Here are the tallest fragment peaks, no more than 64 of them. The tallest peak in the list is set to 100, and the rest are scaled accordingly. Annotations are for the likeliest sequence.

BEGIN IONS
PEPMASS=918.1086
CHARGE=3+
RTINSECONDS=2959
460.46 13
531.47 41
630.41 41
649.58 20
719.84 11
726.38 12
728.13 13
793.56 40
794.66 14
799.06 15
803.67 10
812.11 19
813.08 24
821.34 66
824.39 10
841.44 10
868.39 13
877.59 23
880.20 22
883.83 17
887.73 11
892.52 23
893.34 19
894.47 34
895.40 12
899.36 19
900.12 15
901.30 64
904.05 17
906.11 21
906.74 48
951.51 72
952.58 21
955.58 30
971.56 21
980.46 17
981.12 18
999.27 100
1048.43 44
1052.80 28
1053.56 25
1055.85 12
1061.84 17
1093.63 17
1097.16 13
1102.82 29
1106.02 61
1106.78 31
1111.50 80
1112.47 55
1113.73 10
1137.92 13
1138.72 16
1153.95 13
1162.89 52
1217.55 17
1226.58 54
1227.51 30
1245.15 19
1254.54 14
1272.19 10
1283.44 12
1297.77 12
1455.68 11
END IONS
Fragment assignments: {"531.47": "y5", "630.41": "y6", "793.56": "y7", "894.47": "y8", "951.51": "y9", "1111.50": "y10", "877.59": "y16(2+)", "955.58": "y17(2+)", "999.27": "y18(2+)", "1048.43": "y19(2+)", "1106.02": "y20(2+)", "1162.89": "y21(2+)", "1455.68": "b14", "901.30": "b16(2+)", "980.46": "b18(2+)", "1061.84": "b19(2+)", "1254.54": "b23(2+)", "868.39": "y16-H2O(2+)", "1097.16": "y20-H2O(2+)", "892.52": "b16-H2O(2+)", "1245.15": "b23-H2O(2+)", "821.34": "b15(2+) or y15(2+)", "1226.58": "b11 or y22(2+)", "794.66": "y7 M+1", "895.40": "y8 M+1", "952.58": "y9 M+1"}
Candidates, best first:
  NGEQLDVSRLNGGDWC[Carbamidomethyl]GTYVATIAR (almost certain)
Modifications: carbamidomethylation on C16 | Formula: C116H182N36O40S | Precursor error: +0.2 ppm | Intensity explained: 58% | Bond coverage: 14 of 24 | Protein's organism: Verticillium longisporum | Order not fixed by the main ion series: N1-Q4, L10-D14, A21-I23, A24-R25

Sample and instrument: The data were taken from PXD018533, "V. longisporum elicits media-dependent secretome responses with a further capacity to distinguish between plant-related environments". Organism(s): Verticillium longisporum. Supernatant proteins precipitated with TCA/acetone, separated by 12% SDS-PAGE, lanes cut into ten slices, in-gel trypsin digestion; C18 PepMap nano-LC with LTQ Velos Pro MS/MS; Proteome Discoverer Sequest/Mascot search, spectral counting. The protease here was trypsin. The measurements used LTQ Orbitrap Velos as the mass spectrometer and CID for fragmentation. Fragment masses are of low resolution, good to about 0.5 m/z.